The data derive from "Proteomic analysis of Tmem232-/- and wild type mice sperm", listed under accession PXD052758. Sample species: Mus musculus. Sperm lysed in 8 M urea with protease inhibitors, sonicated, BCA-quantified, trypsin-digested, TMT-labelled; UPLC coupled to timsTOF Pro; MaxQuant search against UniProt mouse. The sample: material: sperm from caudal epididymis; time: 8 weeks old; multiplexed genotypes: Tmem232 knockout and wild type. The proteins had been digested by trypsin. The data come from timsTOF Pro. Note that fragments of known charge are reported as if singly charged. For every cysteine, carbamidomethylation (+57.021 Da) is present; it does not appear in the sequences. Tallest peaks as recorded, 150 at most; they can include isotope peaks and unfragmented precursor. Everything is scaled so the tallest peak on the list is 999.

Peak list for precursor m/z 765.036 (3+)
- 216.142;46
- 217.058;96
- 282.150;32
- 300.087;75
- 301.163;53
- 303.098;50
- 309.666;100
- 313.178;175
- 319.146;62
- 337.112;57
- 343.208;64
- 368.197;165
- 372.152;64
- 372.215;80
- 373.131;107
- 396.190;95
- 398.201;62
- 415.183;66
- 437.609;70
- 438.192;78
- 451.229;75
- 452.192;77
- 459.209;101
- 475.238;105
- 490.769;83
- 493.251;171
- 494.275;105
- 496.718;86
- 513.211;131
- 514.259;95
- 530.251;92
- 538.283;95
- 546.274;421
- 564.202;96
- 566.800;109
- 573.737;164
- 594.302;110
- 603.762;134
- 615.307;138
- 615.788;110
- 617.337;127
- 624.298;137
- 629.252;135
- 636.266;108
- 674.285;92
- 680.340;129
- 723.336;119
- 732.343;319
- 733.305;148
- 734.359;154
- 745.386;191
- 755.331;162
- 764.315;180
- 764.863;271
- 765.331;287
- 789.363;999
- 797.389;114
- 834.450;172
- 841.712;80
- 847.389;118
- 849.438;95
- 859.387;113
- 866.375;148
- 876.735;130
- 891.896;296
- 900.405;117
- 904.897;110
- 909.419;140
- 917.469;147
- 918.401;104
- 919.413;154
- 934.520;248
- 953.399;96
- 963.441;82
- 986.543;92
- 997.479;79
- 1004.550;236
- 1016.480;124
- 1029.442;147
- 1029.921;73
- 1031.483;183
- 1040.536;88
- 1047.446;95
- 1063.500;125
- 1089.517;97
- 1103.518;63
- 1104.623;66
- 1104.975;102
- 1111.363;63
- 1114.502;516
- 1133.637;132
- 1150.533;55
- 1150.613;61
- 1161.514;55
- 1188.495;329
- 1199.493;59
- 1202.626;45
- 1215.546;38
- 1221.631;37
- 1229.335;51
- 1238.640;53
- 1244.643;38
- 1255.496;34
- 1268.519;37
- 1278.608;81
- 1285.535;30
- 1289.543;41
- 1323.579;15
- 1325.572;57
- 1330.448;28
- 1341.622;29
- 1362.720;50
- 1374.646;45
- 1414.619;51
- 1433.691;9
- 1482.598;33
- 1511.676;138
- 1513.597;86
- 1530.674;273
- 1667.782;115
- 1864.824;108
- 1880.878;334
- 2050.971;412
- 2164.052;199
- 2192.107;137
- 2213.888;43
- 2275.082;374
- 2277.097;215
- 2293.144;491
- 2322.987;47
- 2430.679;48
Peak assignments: 282.150 b3-H2O+; 372.152 internal QNE; 475.238 y3+; 494.275 b10-NH3++; 546.274 y4+; 566.800 b11++; 615.307 b12-NH3++; 636.266 y11-H2O++; 732.343 y6+; 745.386 b7-H2O+; 789.363 y7+; 834.450 b8+; 900.405 y8-H2O+; 918.401 y8+; 986.543 b10-H2O+; 997.479 y18++; 1004.550 b10+; 1029.442 y9-H2O+; 1047.446 y9+; 1161.514 y10+; 1289.543 y11+; 1530.674 y14+; 1667.782 y15+; 1880.878 y17+; 2050.971 y19+; 2164.052 y20+
Assignment: ELGLVNHAVAQNEEGN(+0.98)AAYHR [90%]
Chemical formula: C97H149N31O34 | Calculated monoisotopic mass: 2292.0883 Da | Matched intensity: 30% | Bond coverage: 15 of 20 | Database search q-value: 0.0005 | Source protein: Enoyl-CoA hydratase domain-containing protein 2, mitochondrial (Echdc2, Q3TLP5) | Residues: 207-227 | Species: Mus musculus | Precursor neutral mass: 2292.086 Da